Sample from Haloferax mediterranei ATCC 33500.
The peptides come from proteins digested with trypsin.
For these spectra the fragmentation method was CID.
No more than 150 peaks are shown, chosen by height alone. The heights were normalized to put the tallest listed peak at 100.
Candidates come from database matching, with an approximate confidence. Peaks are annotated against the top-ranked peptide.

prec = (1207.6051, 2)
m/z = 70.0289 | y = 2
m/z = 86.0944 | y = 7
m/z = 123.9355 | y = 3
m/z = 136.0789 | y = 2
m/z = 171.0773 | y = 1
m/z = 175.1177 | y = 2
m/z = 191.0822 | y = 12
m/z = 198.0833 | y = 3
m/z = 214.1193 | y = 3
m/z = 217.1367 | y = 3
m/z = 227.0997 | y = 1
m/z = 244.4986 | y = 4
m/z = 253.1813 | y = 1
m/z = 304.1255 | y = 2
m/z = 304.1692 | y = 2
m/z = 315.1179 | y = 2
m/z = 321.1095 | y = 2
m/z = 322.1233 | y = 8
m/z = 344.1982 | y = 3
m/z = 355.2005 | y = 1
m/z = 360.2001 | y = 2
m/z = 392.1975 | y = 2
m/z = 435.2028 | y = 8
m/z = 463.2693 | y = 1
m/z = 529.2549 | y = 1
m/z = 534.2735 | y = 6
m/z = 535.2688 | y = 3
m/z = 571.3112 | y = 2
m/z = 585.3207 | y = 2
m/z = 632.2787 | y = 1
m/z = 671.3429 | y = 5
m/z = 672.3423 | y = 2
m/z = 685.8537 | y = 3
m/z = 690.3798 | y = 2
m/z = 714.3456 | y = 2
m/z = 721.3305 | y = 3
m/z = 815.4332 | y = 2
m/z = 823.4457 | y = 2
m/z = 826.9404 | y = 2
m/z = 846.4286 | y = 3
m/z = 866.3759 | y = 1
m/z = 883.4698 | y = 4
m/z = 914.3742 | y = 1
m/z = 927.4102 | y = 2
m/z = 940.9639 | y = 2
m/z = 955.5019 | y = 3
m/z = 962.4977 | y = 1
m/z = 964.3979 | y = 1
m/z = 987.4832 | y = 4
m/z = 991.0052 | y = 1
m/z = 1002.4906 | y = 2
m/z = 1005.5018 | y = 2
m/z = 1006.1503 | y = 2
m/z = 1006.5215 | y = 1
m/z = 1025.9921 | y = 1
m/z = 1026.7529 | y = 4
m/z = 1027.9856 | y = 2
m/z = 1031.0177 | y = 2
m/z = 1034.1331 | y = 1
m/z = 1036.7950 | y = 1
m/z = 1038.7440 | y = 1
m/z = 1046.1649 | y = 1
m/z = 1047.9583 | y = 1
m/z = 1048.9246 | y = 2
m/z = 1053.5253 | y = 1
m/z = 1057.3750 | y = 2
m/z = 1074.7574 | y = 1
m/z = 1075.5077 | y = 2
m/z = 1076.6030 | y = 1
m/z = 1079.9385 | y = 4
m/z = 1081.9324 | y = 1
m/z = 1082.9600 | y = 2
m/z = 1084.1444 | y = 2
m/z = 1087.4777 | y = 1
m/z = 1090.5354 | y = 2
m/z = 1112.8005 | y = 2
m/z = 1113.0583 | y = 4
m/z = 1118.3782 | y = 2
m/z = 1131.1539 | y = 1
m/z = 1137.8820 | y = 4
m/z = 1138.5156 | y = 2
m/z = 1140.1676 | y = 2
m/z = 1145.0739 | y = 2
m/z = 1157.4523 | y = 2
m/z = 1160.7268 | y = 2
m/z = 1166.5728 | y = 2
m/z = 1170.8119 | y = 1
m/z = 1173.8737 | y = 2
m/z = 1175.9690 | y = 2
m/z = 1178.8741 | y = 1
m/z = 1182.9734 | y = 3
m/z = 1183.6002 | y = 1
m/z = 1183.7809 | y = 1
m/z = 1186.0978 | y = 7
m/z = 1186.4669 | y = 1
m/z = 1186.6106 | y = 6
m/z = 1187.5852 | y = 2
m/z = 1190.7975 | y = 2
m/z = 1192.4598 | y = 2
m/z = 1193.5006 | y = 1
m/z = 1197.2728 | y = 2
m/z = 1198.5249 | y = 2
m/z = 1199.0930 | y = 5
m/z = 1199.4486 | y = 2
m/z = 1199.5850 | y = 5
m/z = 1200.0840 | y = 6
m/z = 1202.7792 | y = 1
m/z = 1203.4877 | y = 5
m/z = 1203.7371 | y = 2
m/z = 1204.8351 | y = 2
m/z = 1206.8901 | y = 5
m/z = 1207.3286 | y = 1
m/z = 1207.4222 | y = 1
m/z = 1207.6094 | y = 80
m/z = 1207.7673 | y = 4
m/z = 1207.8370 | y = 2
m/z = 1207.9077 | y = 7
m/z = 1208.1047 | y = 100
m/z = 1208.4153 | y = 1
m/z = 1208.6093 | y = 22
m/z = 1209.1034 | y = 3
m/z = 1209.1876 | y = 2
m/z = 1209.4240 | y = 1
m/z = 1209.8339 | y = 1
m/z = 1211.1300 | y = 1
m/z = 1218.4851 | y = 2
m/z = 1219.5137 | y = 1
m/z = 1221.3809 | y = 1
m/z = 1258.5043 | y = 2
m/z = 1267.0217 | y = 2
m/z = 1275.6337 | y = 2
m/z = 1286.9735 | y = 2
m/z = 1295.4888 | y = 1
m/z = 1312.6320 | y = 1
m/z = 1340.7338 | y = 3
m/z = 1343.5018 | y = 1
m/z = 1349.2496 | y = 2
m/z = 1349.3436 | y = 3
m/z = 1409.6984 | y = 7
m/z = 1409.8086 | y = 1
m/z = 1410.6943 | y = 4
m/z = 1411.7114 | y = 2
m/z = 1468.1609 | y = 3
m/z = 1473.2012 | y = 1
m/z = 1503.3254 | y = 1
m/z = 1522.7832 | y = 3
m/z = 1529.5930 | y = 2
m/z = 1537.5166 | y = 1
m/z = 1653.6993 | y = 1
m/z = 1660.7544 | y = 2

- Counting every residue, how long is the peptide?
  20 amino acid residues.

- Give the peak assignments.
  {"175.1177": "y1 +R", "671.3429": "y5", "955.5019": "y8 +NVA", "1183.6002": "y10 +LD", "1312.6320": "y11 +E", "1409.6984": "y12 +P", "1522.7832": "y13 +L", "883.4698": "y15^2 +DK", "940.9639": "y16^2 +D", "191.0822": "b1 +[Carbamyl]-F", "322.1233": "b2 +M", "435.2028": "b3 +L", "534.2735": "b4 +V", "1005.5018": "b8", "823.4457": "y7-H2O", "1166.5728": "y10-NH3", "987.4832": "b8-H2O", "1199.0930": "precursor-NH3^2", "344.1982": "internal MLV", "86.0944": "Imm-L/I", "672.3423": "y5 13C", "1199.5850": "precursor-NH3^2 13C", "1200.0840": "precursor-NH3^2 13C2", "1410.6943": "y12 13C"}

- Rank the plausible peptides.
  [Carbamyl]-FMLVDDKLPELDNVASYVFR
Match confidence: strong

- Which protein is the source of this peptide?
  ABC transporter (HFX_1477, I3R4M5), residues 143 to 162.

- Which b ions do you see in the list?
  b1, b2, b3, b4 and b8.

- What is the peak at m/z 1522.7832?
  The peak at m/z 1522.7832 belongs to y13, i.e. the last 13 residues (LPELDNVASYVFR), charge 1+.